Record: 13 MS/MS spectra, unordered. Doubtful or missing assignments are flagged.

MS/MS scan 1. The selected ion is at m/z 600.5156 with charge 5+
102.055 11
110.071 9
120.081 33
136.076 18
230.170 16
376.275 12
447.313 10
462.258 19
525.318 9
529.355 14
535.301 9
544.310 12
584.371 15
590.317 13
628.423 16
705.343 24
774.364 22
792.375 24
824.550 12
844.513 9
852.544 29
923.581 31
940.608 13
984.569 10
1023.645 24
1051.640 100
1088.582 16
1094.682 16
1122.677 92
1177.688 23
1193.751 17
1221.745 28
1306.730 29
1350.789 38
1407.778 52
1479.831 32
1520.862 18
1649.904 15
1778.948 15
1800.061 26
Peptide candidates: {"[TMT6plex]-VVTVFSVADGYSENNVFYGHHAK[TMT6plex]": "90%"}
Fragment matches:
E immonium: 102.06
H immonium: 110.07
F immonium: 120.08
Y immonium: 136.08
whole tag: 230.17
y1+: 376.28
y2+: 447.31
b3+: 529.36
y3+: 584.37
b4+: 628.42
b6-H2O+: 844.51
y7+: 1088.58

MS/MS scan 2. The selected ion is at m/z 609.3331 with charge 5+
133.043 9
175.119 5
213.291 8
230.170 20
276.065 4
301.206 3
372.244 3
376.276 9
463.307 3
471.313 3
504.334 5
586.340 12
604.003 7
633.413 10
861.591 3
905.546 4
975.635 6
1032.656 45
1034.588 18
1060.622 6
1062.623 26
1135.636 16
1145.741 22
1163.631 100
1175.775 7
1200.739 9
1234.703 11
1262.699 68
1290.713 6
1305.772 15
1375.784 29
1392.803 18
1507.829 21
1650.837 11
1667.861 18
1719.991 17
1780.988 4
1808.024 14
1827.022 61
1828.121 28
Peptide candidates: {"[TMT6plex]-SK[TMT6plex]SGSEEVLC[Carbamidomethyl]DSC[Carbamidomethyl]IGNK[TMT6plex]QK[TMT6plex]": "99%"}
Fragment matches:
C(cam) immonium: 133.04
whole tag: 230.17
internal-C[Carbamidomethyl]D: 276.07
b3-H2O++: 372.24
y1+: 376.28
y2+: 504.33
y3+: 861.59
b5+: 905.55
y4+: 975.64
y5+: 1032.66
b6+: 1034.59
a7+: 1135.64
y6+: 1145.74
b7+: 1163.63
a8+: 1234.70
b8+: 1262.70
y7+: 1305.77
b9+: 1375.78
y8+: 1392.80
y9+: 1507.83
b11+: 1650.84
y10+: 1667.86

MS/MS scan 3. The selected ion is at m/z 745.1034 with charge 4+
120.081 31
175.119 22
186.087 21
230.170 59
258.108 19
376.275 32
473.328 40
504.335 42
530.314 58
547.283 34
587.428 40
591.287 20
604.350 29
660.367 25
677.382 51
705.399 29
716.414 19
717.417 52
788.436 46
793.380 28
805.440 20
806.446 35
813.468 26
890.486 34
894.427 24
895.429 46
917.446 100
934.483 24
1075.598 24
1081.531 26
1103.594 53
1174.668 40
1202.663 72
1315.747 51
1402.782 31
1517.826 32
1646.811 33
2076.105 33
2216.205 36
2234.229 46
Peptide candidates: {"[TMT6plex]-TQAFQEQEQGQGQGQGEPC[Carbamidomethyl]ISSTPR": "90%"}
Fragment matches:
F immonium: 120.08
y1+: 175.12
whole tag: 230.17
b3+: 530.31
y5+: 547.28
y6+: 660.37
b4+: 677.38
b5+: 805.44
y8+: 917.45
b6+: 934.48

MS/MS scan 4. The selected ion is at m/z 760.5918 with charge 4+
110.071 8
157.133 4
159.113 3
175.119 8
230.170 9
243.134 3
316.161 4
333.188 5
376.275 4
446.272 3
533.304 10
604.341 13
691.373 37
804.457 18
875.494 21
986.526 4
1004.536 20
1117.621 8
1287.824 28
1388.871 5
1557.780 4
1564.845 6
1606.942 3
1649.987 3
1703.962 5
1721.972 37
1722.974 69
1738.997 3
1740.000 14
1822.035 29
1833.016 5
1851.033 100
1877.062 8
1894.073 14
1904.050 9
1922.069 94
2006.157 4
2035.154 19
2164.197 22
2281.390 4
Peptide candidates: {"[Acetyl]-VSVINTVDTSHEDMIHDAQMDYYGTR": "60%"}
Fragment matches:
H immonium: 110.07
y1+: 175.12
y3-NH3+: 316.16
y3+: 333.19

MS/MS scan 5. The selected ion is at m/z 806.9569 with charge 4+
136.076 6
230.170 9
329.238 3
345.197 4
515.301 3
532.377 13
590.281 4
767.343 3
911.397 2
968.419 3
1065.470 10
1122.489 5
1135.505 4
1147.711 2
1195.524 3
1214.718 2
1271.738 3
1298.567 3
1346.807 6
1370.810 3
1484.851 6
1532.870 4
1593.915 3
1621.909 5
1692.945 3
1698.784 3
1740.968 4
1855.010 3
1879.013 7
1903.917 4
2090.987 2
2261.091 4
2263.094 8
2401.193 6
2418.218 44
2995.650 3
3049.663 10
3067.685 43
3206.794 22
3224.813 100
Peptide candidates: {"[TMT6plex]-EAEK[TMT6plex]LGQGVNHAADQAGK[TMT6plex]EVEK[TMT6plex]": "90%"}
Fragment matches:
whole tag: 230.17
y6+: 1147.71
b7+: 1214.72
b8+: 1271.74
y8+: 1346.81
b9+: 1370.81
b10+: 1484.85
y10+: 1532.87
a11+: 1593.92
b11+: 1621.91
b12+: 1692.95
y12+: 1740.97
y13+: 1855.01
b14+: 1879.01
precursor+: 3224.81

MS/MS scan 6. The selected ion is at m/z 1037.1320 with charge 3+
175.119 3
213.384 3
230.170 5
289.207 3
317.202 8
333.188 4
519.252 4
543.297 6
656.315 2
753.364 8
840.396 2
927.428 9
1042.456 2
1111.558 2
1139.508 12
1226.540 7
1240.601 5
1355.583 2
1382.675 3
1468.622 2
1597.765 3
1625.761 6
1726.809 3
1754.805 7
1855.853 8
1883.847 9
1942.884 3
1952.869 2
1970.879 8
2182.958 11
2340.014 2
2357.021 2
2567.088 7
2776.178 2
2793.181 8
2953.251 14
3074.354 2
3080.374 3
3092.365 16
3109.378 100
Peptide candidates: {"[TMT6plex]-SPEGPREEEAAGGEEESPDSSPHGEASR": "99%"}
Fragment matches:
y1+: 175.12
whole tag: 230.17
a1+: 289.21
b1+: 317.20
y3+: 333.19
y5+: 519.25
b3+: 543.30
y6+: 656.32
y7+: 753.36
y8+: 840.40
y9+: 927.43
y10+: 1042.46
b8+: 1111.56
y11+: 1139.51
y12+: 1226.54
b9+: 1240.60
y13+: 1355.58
b11+: 1382.68
a14+: 1597.77
b14+: 1625.76
a15+: 1726.81
b15+: 1754.81
a16+: 1855.85
b16+: 1883.85
a17+: 1942.88
b17-H2O+: 1952.87
b17+: 1970.88
b19+: 2182.96
b21-NH3+: 2340.01
b21+: 2357.02
y25+: 2567.09
y27-NH3+: 2776.18
y27+: 2793.18
precursor+: 3109.38

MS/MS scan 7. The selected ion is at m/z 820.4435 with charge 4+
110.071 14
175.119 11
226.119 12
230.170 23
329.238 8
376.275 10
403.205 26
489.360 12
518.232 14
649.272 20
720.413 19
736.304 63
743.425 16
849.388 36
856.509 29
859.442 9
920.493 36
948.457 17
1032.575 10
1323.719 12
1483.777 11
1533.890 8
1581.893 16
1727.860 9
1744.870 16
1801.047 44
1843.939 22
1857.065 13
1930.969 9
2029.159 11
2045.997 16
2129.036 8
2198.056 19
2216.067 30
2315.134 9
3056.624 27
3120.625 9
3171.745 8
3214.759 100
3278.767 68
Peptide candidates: {"[TMT6plex]-QC[Carbamidomethyl]ASLQAAIADAEQRGEM[Oxidation]ALK[TMT6plex]DAK[TMT6plex]": "60%"}
Fragment matches:
whole tag: 230.17
y1+: 376.28
y13-CH4SO+: 1857.07

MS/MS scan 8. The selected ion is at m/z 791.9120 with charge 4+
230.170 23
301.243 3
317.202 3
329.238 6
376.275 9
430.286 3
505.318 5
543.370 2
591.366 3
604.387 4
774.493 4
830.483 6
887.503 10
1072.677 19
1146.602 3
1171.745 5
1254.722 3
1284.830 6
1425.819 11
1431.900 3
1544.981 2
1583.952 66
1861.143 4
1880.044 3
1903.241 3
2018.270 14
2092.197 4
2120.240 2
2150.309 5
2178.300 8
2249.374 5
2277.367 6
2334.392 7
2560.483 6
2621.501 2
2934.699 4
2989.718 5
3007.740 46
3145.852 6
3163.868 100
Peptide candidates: {"[TMT6plex]-GLQVVEHAC[Carbamidomethyl]SVTSLMMGETMPSITK[TMT6plex]": "60%", "[TMT6plex]-TMMYDGIRLPAVFREC[Carbamidomethyl]IDYVEK[TMT6plex]": "15%"}
The evidence is split between these peptides.
Fragment matches under the best match:
whole tag: 230.17
y1+: 376.28
y5+: 774.49

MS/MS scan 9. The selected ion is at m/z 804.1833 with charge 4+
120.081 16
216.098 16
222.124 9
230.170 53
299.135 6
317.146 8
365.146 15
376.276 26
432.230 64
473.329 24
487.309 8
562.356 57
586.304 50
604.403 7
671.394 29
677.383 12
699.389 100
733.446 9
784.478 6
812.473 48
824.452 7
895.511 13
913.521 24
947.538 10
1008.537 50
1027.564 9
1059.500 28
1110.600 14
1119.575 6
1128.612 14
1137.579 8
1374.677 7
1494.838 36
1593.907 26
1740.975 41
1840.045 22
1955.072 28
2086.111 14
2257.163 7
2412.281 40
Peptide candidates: {"[TMT6plex]-SDPGLLTNTMDVFVK[TMT6plex]EPSFDWK[TMT6plex]": "99%"}
Fragment matches:
F immonium: 120.08
internal-TN: 216.10
whole tag: 230.17
internal-TNT-H2O: 299.14
internal-TNT: 317.15
y1+: 376.28
b2+: 432.23
internal-K[TMT6plex]E: 487.31
y2+: 562.36
b4+: 586.30
internal-FVK[TMT6plex]: 604.40
a5+: 671.39
y3+: 677.38
b5+: 699.39
internal-FVK[TMT6plex]E: 733.45
a6+: 784.48
b6+: 812.47
y4+: 824.45
b7-H2O+: 895.51
b7+: 913.52
y6+: 1008.54
b8+: 1027.56
b9-H2O+: 1110.60
y7-H2O+: 1119.58
b9+: 1128.61
y7+: 1137.58
b11+: 1374.68
y8+: 1494.84
y9+: 1593.91
y10+: 1740.98
y11+: 1840.05
y12+: 1955.07
y13+: 2086.11

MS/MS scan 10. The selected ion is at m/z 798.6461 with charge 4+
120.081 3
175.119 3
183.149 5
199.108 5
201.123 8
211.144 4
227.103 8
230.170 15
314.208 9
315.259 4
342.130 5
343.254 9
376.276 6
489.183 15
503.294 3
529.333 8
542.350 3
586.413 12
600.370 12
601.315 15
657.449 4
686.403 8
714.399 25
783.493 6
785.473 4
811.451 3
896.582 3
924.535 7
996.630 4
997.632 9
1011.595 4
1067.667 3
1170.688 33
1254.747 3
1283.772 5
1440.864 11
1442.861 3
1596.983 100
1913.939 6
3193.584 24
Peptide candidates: {"[TMT6plex]-EANGLPIMESNC[Carbamidomethyl]FDPSK[TMT6plex]IQLPEDE": "60%"}
Fragment matches:
F immonium: 120.08
whole tag: 230.17
y4+: 489.18
b4+: 601.32
a5+: 686.40
b5+: 714.40
b6+: 811.45
b7+: 924.54

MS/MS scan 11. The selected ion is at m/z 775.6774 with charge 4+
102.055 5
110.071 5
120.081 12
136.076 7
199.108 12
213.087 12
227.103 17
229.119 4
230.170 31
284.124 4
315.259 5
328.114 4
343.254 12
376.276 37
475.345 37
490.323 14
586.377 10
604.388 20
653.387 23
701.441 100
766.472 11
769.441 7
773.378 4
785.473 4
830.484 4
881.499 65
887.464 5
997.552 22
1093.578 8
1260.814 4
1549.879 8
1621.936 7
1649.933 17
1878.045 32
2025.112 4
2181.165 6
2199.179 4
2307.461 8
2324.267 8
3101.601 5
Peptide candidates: {"[TMT6plex]-LFYLDPDAQK[TMT6plex]LDFSSAEPEVK[TMT6plex]": "99%"}
Fragment matches:
E immonium: 102.06
F immonium: 120.08
Y immonium: 136.08
internal-EP-CO: 199.11
internal-DP: 213.09
internal-EP: 227.10
internal-LD: 229.12
whole tag: 230.17
internal-PDA: 284.12
a1+: 315.26
internal-DPD: 328.11
b1+: 343.25
y1+: 376.28
y2+: 475.35
b2+: 490.32
y3-H2O+: 586.38
y3+: 604.39
b3+: 653.39
y4+: 701.44
b4+: 766.47
internal-PDAQK[TMT6plex]: 769.44
y5+: 830.48
b5+: 881.50
b7+: 1093.58
a10+: 1621.94
b10+: 1649.93
b12+: 1878.05
b13+: 2025.11
b15-H2O+: 2181.17
b15+: 2199.18

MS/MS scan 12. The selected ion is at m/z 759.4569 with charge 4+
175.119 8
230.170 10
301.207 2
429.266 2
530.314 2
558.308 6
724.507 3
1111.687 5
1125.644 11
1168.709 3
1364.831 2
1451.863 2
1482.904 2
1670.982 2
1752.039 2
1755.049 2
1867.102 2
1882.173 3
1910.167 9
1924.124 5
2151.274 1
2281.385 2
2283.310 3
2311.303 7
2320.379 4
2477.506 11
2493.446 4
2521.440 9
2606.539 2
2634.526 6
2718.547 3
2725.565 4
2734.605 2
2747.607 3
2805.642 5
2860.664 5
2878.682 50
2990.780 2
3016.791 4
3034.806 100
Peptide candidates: {"[TMT6plex]-AQEPVK[TMT6plex]GPVSTK[TMT6plex]PGSC[Carbamidomethyl]PIILIR": "99%"}
Fragment matches:
y1+: 175.12
whole tag: 230.17
b1+: 301.21
b2+: 429.27
a3+: 530.31
b3+: 558.31
y6+: 724.51
b6+: 1111.69
y10+: 1125.64
b7+: 1168.71
b9+: 1364.83
b10+: 1451.86
y11+: 1482.90
y13+: 1670.98
y14-H2O+: 1752.04
y15+: 1867.10
a12+: 1882.17
b12+: 1910.17
y16+: 1924.12
b15+: 2151.27
y17+: 2281.39
a16+: 2283.31
b16+: 2311.30
y19+: 2477.51
a18+: 2493.45
b18+: 2521.44
y20+: 2606.54
b19+: 2634.53
y21+: 2734.61
b20+: 2747.61
precursor+: 3034.81

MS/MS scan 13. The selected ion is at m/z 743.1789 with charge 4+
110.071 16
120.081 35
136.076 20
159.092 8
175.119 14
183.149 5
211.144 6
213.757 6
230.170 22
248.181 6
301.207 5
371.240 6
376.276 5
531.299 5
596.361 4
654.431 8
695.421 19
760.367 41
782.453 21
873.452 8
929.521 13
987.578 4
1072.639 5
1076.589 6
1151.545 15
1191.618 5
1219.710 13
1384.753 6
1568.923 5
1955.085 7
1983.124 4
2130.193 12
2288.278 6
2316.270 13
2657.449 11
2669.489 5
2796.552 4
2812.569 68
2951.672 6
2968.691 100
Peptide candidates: {"[TMT6plex]-AVK[TMT6plex]EEGFPIRPHYFWPLLVGR": "90%"}
Fragment matches:
H immonium: 110.07
F immonium: 120.08
Y immonium: 136.08
W immonium: 159.09
y1+: 175.12
whole tag: 230.17
b1+: 301.21
y6+: 654.43
y8+: 987.58
b6+: 1072.64
b7+: 1219.71
y11+: 1384.75
b10-NH3+: 1568.92
y16+: 1955.09
b13+: 1983.12
b14+: 2130.19
a15+: 2288.28
b15+: 2316.27
y20+: 2669.49

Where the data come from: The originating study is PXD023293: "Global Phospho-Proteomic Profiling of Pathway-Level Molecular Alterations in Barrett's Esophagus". Organism of origin: Homo sapiens. The enzyme used for digestion was trypsin. The instrument was Q Exactive HF-X. Fragment m/z values are singly charged equivalents where a charge could be assigned, and as recorded otherwise.